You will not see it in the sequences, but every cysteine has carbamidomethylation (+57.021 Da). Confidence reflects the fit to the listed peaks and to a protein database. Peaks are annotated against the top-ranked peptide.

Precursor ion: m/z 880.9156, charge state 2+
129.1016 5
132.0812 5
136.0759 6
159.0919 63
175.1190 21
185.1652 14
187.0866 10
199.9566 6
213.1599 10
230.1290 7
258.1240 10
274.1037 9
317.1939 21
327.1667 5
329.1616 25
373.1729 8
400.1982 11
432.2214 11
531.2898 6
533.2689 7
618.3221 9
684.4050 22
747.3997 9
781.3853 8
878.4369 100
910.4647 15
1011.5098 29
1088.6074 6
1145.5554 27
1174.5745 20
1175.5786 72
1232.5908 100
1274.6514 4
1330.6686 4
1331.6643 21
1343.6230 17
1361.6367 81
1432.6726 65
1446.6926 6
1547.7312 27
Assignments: 136.08 [imm Y], 159.09 [imm W], 175.12 [y1], 230.13 [int(AW-28)], 258.12 [int(AW)], 317.19 [y3], 329.16 [b3], 373.17 [int(SVDA)], 400.20 [b4], 432.22 [y4], 531.29 [y5], 618.32 [y6], 781.39 [y7], 878.44 [y8], 1145.56 [y11], 1232.59 [y12], 1343.62 [y13-18], 1361.64 [y13], 1432.67 [y14]
Best match: AAWAESN(-17.03)GLPYSVDAAR
ID confidence: 70%
Runners-up: other (30%)
Observed mass: 1759.817 Da

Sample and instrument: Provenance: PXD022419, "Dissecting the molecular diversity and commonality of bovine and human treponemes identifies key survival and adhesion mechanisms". The sample: organism: Treponema phagedenis; material: cell pellet. Digestion enzyme: trypsin. Run on Q Exactive.